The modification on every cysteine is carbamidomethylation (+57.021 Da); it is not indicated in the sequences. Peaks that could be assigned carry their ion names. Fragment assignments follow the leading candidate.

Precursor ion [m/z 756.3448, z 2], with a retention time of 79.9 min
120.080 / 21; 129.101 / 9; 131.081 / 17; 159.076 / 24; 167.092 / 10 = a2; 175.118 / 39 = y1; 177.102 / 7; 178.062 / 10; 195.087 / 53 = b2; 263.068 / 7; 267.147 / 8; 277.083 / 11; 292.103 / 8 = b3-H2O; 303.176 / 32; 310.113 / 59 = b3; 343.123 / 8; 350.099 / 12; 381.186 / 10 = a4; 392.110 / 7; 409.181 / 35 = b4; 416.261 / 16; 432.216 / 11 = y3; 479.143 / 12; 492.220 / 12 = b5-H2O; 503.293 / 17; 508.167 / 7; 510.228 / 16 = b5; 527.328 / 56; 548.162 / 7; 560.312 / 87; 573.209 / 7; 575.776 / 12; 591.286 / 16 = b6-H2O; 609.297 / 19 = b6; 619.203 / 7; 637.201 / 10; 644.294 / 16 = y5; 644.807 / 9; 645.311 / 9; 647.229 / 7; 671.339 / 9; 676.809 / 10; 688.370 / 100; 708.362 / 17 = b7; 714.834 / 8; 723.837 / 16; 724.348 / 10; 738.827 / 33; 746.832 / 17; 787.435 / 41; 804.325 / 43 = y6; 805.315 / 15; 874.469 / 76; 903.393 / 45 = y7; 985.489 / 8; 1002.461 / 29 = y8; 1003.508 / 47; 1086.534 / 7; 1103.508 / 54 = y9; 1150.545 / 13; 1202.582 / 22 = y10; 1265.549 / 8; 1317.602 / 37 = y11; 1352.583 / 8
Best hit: GHDVTVVCPDQER, probability 0.99
Formula: C61H98N20O23S; Error: -5.5 ppm; Share of listed intensity explained: 39%; Bond coverage: 9 of 12; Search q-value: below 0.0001

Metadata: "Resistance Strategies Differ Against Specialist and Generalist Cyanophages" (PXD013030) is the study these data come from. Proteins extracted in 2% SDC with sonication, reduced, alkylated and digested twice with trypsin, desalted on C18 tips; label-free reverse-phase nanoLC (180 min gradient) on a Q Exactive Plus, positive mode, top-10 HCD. Peptides were produced with trypsin as the protease. Method used for fragmentation: HCD.